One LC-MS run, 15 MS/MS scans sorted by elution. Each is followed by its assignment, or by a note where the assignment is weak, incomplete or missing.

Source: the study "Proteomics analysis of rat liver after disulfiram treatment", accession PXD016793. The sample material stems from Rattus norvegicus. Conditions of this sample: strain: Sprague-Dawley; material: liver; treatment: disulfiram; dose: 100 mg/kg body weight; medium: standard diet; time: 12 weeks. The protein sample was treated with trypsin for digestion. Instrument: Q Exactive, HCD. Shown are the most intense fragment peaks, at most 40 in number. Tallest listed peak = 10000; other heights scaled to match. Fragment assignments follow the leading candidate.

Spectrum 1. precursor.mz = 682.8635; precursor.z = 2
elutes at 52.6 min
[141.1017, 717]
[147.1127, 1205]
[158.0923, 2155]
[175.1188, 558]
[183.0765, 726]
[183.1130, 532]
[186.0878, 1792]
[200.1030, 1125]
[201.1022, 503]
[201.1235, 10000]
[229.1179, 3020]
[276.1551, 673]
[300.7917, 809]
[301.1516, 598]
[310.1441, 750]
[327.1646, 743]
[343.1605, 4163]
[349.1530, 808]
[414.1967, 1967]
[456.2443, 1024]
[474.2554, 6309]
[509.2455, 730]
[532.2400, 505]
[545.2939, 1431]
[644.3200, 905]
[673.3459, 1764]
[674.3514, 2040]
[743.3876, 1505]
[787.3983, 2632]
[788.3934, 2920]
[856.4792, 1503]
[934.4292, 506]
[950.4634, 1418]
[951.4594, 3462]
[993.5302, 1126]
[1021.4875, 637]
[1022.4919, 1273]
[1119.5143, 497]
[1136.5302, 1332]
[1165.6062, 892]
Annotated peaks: 147.11 = y1; 183.08 = b2-NH3; 200.10 = b2; 301.15 = b3; 509.25 = b5; 644.32 = y6; 674.35 = precursor-NH3^2; 743.39 = y7; 856.48 = y8; 993.53 = y9; 1165.61 = y11
Possible sequences: {"AQTAHIVLED[-18.0106]GTK": "possible", "AQTAHIVLEDGT[-18.0106]K": "unlikely", "AQTAHIVLE[-18.0106]DGTK": "unlikely"}
Same sequence; the site is what is uncertain.
From protein: Carbamoyl-phosphate synthase [ammonia], mitochondrial (Cps1, P07756)

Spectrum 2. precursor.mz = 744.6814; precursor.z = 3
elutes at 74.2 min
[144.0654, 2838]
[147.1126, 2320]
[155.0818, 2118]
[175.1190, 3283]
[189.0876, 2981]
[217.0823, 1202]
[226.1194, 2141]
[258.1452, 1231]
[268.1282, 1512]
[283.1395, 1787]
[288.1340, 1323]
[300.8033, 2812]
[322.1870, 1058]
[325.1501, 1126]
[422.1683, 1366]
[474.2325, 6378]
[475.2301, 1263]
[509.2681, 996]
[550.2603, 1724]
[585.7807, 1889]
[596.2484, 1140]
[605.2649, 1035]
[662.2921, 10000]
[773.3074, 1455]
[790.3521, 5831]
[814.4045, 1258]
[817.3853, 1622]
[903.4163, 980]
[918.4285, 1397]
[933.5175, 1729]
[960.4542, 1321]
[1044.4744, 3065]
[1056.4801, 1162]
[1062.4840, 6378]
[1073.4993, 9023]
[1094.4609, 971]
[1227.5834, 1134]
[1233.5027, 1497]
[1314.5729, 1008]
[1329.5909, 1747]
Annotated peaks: 155.08 = b2; 175.12 = y1; 189.09 = internal-TS; 226.12 = b3; 268.13 = internal-GPP[+15.9949]; 283.14 = b4; 325.15 = internal-GPP[+15.9949]G; 474.23 = y4; 475.23 = b6-H2O; 509.27 = internal-PP[+15.9949]GLQ; 550.26 = b7; 585.78 = y11^2; 605.26 = y5; 662.29 = y6; 790.35 = y7; 817.39 = b10; 918.43 = b11; 960.45 = y9; 1044.47 = b13-H2O; 1056.48 = y10-NH3; 1062.48 = b13; 1073.50 = y10; 1227.58 = y12; 1329.59 = b16
Possible sequences: {"GPAGPP[+15.9949]GPP[+15.9949]GTSGPP[+15.9949]GLQGMP[+15.9949]GER": "likely"}

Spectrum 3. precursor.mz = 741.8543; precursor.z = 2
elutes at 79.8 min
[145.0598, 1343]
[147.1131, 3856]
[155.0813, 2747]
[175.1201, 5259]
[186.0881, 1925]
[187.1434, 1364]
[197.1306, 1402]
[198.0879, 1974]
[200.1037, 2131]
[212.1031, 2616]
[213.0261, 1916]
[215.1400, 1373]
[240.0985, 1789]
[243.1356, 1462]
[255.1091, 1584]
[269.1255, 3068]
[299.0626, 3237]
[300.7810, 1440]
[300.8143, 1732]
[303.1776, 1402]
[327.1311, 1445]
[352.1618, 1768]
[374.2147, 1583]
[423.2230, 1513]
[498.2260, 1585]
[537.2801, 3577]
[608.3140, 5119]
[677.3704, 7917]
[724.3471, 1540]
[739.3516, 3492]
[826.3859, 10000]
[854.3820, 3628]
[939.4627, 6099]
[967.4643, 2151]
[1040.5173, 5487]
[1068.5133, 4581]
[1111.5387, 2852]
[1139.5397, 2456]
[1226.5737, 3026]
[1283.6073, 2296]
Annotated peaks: 175.12 = y1; 186.09 = internal-GAG; 200.10 = b3; 303.18 = y3; 374.21 = y4; 498.23 = b7-H2O; 537.28 = y5; 608.31 = y6; 739.35 = y7; 854.38 = y8; 967.46 = y9; 1068.51 = y10; 1139.54 = y11; 1226.57 = y12; 1283.61 = y13
Possible sequences: {"AGAGSATLS[+27.9949]MAYAGAR": "likely", "AGAGSAT[+27.9949]LSMAYAGAR": "unlikely"}
Same sequence; the site is what is uncertain.

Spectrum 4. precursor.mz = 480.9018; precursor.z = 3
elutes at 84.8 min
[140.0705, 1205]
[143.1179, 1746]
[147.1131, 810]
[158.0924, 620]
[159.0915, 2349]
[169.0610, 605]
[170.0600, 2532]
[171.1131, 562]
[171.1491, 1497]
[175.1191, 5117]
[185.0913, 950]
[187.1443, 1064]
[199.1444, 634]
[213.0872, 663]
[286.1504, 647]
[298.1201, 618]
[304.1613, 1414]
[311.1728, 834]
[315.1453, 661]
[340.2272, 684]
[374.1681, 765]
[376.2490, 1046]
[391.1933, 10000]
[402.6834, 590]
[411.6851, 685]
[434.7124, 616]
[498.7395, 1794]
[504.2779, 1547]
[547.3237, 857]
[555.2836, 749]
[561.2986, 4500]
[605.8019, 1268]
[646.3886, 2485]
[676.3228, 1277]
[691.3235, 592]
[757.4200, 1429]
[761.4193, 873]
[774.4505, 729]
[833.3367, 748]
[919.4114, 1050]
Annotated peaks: 143.12 = internal-GL-CO; 158.09 = y1-NH3; 171.11 = internal-GL; 175.12 = y1; 213.09 = b2-H2O; 286.15 = y2-H2O; 304.16 = y2; 374.17 = y3-NH3; 391.19 = y3; 434.71 = y8^2; 498.74 = y9^2; 504.28 = y4; 555.28 = y10^2; 561.30 = y5; 605.80 = y11^2; 919.41 = b9-H2O
Possible sequences: {"ETTIQGLDGLSER plus a sodium ion in place of a proton (+21.982 Da), site not determined": "probable"}
From protein: Fructose-bisphosphate aldolase B (Aldob, P00884)

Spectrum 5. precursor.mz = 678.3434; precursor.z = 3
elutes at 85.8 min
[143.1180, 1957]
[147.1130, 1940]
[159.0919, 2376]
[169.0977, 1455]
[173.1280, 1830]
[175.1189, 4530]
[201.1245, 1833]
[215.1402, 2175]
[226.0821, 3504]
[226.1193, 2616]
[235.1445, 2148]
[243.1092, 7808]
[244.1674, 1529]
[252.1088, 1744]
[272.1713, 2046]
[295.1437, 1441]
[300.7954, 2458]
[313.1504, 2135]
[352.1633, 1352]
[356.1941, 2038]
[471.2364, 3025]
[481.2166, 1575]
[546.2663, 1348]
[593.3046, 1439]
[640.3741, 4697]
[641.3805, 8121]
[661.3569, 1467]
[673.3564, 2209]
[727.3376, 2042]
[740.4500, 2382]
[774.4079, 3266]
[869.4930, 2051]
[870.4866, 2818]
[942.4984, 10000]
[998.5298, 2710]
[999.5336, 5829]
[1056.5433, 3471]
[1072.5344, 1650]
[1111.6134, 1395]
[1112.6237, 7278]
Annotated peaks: 159.09 = W immonium; 175.12 = y1; 313.15 = b3; 481.22 = b4-H2O; 546.27 = b9^2; 673.36 = y6; 727.34 = b6; 774.41 = y7; 942.50 = y9; 1056.54 = y10
Possible sequences: {"SD[-18.0106]KWIDIHNPATNEVVGR": "unlikely", "S[-18.0106]DKWIDIHNPATNEVVGR": "unlikely"}
Same sequence; the site is what is uncertain.

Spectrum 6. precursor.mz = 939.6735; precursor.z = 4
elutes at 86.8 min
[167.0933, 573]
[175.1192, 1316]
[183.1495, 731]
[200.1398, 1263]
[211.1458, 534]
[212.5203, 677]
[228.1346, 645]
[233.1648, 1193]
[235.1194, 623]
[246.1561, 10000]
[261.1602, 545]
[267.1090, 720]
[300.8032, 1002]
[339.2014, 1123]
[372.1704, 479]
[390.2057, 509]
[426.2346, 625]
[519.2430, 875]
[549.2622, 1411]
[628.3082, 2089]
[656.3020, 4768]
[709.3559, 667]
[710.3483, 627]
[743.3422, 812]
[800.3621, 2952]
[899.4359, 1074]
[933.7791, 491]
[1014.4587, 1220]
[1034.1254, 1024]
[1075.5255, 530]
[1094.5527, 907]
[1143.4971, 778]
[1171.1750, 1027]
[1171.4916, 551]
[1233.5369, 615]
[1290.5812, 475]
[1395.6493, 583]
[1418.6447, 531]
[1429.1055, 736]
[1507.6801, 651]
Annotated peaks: 175.12 = y1; 233.16 = a2; 235.12 = internal-HP; 246.16 = y2; 261.16 = b2; 267.11 = internal-EH; 372.17 = y6^2; 390.21 = b3; 519.24 = b4; 549.26 = y5; 628.31 = a5; 656.30 = b5; 743.34 = y6; 800.36 = y7; 899.44 = y8; 1014.46 = y9; 1034.13 = y29^3; 1143.50 = y10; 1290.58 = y11
Possible sequences: {"FLEEHPGGEEVLREQAGGDATENFEDVGH[+57.0215]STDAR": "possible"}

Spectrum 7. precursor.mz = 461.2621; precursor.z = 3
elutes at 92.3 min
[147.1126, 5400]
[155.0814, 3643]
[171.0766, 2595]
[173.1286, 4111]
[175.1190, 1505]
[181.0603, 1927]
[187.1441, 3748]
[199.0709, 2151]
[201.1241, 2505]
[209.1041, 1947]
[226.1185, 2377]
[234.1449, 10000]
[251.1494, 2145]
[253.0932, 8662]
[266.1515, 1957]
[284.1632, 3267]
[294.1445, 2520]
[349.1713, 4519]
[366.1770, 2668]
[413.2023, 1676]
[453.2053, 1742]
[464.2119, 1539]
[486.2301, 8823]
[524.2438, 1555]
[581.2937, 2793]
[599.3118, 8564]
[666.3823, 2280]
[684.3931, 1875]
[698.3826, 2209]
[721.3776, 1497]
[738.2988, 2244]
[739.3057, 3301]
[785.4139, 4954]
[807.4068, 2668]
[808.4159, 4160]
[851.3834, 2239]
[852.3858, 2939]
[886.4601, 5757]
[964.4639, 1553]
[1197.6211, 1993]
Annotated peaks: 147.11 = y1; 171.08 = internal-T[-18.0106]S; 173.13 = internal-SL-CO; 201.12 = internal-SL; 234.14 = y2; 251.15 = internal-LH; 253.09 = internal-HD; 349.17 = y3; 366.18 = internal-LHD; 453.21 = internal-LHDS; 486.23 = y4; 599.31 = y5; 666.38 = b7-H2O; 684.39 = b7; 698.38 = y6; 785.41 = y7; 886.46 = y8
Possible sequences: {"VLT[-18.0106]SLTSVLHDSK": "possible", "VLTS[-18.0106]LTSVLHDSK": "unlikely"}
Same sequence; the site is what is uncertain.

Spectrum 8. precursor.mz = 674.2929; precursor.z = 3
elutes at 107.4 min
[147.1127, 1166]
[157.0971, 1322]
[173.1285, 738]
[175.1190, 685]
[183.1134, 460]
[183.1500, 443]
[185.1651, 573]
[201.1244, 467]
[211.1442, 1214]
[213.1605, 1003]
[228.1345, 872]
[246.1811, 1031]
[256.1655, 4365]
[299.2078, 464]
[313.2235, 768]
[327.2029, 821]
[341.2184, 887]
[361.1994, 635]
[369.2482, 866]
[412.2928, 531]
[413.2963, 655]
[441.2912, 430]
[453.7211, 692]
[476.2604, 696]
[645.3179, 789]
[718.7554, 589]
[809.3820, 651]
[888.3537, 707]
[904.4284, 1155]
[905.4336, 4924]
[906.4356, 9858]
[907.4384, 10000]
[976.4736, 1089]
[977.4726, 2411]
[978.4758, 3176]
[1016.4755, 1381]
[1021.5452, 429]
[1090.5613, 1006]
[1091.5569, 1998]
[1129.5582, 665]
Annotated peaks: none
Possible sequences: no peptide assigned

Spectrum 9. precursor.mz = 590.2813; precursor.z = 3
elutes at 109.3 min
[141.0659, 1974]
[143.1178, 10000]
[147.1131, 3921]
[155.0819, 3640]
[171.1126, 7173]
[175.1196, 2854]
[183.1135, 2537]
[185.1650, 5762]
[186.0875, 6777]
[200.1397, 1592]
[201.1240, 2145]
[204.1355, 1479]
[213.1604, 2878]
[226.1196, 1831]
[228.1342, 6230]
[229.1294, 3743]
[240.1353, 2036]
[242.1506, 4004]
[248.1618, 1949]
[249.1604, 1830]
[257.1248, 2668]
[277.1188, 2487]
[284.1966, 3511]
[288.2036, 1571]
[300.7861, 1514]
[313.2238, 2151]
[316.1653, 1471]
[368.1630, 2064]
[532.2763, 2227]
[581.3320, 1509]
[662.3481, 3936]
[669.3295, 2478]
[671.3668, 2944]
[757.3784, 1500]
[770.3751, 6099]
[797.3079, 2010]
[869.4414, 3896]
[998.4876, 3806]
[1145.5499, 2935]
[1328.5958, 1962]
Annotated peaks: 175.12 = y1; 186.09 = b3; 229.13 = a4; 257.12 = b4; 532.28 = y4; 669.33 = y5; 770.38 = y6; 869.44 = y7; 998.49 = y8; 1145.55 = y9
Possible sequences: {"GAGAFGYFEVTHDIT[+27.9949]R": "probable"}
Share of listed intensity explained: 29%
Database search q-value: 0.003

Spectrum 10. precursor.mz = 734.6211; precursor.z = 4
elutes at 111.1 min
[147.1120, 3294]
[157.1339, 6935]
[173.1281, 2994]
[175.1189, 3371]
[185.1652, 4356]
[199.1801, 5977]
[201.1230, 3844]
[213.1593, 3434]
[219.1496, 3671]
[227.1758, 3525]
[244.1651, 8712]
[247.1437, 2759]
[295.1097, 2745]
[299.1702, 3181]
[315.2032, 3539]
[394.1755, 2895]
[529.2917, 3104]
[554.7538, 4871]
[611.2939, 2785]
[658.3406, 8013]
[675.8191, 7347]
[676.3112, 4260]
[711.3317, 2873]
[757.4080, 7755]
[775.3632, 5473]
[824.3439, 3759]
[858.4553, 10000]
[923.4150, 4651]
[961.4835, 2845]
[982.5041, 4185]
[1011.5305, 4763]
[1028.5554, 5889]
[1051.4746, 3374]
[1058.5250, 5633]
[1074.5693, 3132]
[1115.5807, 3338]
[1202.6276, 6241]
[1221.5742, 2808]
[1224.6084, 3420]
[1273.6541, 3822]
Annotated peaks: 147.11 = y1; 173.13 = internal-TV-CO; 201.12 = internal-TV; 244.17 = y2; 299.17 = internal-QGL; 315.20 = y3; 529.29 = y5; 554.75 = b9^2; 611.29 = b10^2; 658.34 = y6; 675.82 = b11^2; 711.33 = b12^2; 757.41 = y7; 775.36 = b13^2; 824.34 = b6; 858.46 = y8; 923.42 = b7; 1011.53 = y10-NH3; 1028.56 = y10; 1051.47 = b8; 1115.58 = y11; 1202.63 = y12; 1221.57 = b10; 1273.65 = y13
Possible sequences: {"KNH[+57.0215]EEEVQGLEAQIASSGLTVEVDAPK": "unlikely", "K[+57.0215]NHEEEVQGLEAQIASSGLTVEVDAPK": "unlikely", "[+57.0215]-KNHEEEVQGLEAQIASSGLTVEVDAPK": "unlikely"}
Same sequence; the site is what is uncertain.

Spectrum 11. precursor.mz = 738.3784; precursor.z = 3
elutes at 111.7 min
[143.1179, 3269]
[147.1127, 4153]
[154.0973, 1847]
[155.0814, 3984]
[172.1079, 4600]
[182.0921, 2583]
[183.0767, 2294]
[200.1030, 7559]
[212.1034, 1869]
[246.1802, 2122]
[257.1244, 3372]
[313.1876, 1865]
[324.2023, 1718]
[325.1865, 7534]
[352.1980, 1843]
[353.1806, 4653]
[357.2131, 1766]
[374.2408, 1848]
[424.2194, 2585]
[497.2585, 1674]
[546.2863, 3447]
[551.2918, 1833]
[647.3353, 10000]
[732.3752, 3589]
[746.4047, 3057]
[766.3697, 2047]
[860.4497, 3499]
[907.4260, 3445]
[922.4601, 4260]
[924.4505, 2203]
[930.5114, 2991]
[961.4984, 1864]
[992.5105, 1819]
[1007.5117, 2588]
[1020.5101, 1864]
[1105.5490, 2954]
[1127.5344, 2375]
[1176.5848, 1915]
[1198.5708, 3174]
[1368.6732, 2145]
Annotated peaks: none
Possible sequences: unidentified

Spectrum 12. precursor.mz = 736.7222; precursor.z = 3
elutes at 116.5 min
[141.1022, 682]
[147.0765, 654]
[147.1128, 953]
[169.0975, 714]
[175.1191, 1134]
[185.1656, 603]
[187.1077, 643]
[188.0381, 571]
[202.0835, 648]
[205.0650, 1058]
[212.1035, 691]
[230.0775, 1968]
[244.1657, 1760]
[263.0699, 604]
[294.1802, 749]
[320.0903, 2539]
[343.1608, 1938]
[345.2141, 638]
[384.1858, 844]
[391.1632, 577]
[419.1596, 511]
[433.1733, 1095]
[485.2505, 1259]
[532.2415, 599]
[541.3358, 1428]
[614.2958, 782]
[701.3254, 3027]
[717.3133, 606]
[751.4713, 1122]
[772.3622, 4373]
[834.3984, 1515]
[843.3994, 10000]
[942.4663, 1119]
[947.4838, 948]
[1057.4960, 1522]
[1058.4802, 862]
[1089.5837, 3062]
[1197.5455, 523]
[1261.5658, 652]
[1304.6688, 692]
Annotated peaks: 147.11 = y1; 202.08 = a2; 230.08 = b2; 244.17 = y2; 343.16 = b3; 345.21 = y3; 541.34 = y5; 751.47 = y7
Possible sequences: {"NDLMEYAKQH[+57.0215]GIPIPVTPK": "unlikely", "NDLMEYAK[+57.0215]QHGIPIPVTPK": "unlikely"}
Same sequence; the site is what is uncertain.

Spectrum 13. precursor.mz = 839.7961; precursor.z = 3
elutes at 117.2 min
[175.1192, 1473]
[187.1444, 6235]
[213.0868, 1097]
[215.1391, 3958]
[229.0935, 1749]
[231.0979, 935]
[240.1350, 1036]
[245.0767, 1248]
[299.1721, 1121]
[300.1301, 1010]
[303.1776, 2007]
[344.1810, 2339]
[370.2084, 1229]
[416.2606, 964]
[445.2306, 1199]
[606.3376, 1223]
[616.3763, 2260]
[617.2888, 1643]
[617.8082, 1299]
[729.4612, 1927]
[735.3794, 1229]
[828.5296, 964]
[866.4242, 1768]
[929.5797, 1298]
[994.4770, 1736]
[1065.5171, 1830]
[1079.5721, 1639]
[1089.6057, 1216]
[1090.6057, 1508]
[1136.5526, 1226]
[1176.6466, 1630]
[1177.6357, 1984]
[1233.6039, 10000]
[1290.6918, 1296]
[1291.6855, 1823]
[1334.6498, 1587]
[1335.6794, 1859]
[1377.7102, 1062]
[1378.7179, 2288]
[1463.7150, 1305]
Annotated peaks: 175.12 = y1; 299.17 = b3; 370.21 = b4
Possible sequences: {"IANAVVQNLEQGPVQTHISEVIR selected as M+2": "possible", "QLGSVATGSTLQQSLELTRKMLR": "unlikely"}
Different peptides fit this precursor.

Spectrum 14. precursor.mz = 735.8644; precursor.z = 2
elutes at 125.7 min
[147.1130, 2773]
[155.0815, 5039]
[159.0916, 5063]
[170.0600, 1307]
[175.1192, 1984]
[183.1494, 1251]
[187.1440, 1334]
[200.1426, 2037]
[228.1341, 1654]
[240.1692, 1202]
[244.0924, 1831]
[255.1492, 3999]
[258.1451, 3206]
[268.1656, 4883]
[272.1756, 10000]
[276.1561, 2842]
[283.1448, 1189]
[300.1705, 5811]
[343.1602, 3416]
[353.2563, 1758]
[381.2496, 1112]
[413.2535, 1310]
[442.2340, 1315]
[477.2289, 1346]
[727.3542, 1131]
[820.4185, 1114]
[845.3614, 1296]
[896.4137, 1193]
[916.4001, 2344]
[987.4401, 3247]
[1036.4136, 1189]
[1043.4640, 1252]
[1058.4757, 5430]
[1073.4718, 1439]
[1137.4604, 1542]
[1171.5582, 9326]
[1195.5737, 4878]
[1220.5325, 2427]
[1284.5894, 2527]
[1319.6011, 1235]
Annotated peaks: 147.11 = y1; 159.09 = W immonium; 228.13 = internal-AGV; 258.15 = y2-H2O; 272.18 = a2; 276.16 = y2; 300.17 = b2; 413.25 = b3; 727.35 = precursor-NH3^2; 845.36 = y7; 916.40 = y8; 987.44 = y9; 1058.48 = y10; 1171.56 = y11; 1195.57 = b11
Possible sequences: {"WLLAAAGVEFDEK, carrying a sodium ion in place of a proton (+21.982 Da) at an undetermined site": "probable"}

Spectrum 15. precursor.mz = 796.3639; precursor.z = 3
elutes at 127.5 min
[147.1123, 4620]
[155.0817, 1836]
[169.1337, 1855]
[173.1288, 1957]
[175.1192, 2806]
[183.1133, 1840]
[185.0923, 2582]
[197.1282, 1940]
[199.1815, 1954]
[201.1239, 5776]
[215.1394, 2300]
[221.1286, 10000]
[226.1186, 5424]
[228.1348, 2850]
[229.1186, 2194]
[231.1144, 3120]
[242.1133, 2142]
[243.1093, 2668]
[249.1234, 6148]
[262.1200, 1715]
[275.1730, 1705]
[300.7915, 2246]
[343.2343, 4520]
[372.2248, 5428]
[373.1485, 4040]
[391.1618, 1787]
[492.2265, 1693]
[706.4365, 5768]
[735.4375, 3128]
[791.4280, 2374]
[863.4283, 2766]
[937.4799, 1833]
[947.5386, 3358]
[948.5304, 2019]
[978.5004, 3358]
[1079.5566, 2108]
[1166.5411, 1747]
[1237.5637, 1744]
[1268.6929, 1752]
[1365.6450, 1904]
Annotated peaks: 147.11 = y1; 249.12 = a2; 275.17 = y2; 372.22 = y3; 373.15 = b3-H2O; 391.16 = b3; 863.43 = y8
Possible sequences: {"EFNFVQLSDAYSTGSSLM[+15.9949]PQK with a sodium ion in place of a proton (+21.982 Da) (unlocalised)": "possible"}